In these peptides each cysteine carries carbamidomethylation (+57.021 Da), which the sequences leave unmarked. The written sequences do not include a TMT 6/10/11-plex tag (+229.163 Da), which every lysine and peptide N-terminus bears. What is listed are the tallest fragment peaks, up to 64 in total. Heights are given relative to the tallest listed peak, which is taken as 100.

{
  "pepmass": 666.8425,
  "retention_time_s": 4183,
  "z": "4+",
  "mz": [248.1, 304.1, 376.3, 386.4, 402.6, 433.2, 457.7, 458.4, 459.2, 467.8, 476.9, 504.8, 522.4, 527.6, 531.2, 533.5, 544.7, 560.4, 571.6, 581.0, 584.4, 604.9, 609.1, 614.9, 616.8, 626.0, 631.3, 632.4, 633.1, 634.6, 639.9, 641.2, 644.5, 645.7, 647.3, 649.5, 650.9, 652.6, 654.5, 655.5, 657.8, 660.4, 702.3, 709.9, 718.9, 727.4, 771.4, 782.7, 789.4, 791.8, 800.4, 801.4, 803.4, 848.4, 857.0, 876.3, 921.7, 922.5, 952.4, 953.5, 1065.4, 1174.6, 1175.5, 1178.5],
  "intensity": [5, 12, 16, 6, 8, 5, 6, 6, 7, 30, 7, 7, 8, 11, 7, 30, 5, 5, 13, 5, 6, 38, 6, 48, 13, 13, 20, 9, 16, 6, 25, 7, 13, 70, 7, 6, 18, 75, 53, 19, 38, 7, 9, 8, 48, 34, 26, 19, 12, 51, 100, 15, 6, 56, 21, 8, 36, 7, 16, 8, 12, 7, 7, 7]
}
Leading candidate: SLNSASYLYEVM[Oxidation]EQPHHGK
Assignment confidence: 0.99
Elemental formula: C112[13C]8H184N28[15N]2O36S
Calculated mass: 2663.3419 Da
Bonds covered: 12 of 18
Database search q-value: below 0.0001
Protein: Chondroitin sulfate proteoglycan 4 (Cspg4, Q8VHY0)
Protein positions: 931-949
Neutral mass: 2663.341 Da
Order taken from the database: L2-S4, E13-H17
Fragment annotation: 376.3 -> y1 | 433.2 -> y2 | 531.2 -> y7 2+ | 604.9 -> y8 2+ | 654.5 -> y9 2+ | 718.9 -> y10 2+ | 800.4 -> y11 2+ | 857.0 -> y12 2+ | 571.6 -> y12 3+ | 626.0 -> y13 3+ | 1174.6 -> y18 2+ | 631.3 -> b4 | 702.3 -> b5 | 789.4 -> b6 | 952.4 -> b7 | 1065.4 -> b8 | 614.9 -> b9 2+ | 709.9 -> y10-H2O 2+ | 771.4 -> b6-H2O | 632.4 -> b4 isotope | 953.5 -> b7 isotope

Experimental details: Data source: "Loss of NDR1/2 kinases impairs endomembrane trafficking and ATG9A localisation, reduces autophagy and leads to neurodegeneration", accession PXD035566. Sample species: Mus musculus. The study asks how loss of the kinases NDR1 and NDR2 in neurons affects brain proteostasis, endocytosis and autophagy. Hippocampi from five neuron-specific Ndr1/2 double knockout mice and five control littermates at postnatal day 20 were TMT 10-plex labelled and analysed for total proteome and phosphoproteome. Only two runs are deposited: one high-pH fraction of the total proteome acquired with two fragmentation methods. Conditions of this sample: strain: C57BL/6J background; material: hippocampus; time: postnatal day 20; extract: total proteome (phospho-enrichment flow-through), high-pH reversed-phase fraction; tmt mix: 5 control and 5 Ndr1/2 double knockout hippocampi; fraction: high-pH fraction 4. Protein cleavage by trypsin. MS2 spectra: CID, acquired on Orbitrap Eclipse. MS2 resolution: low (0.5 m/z tolerance).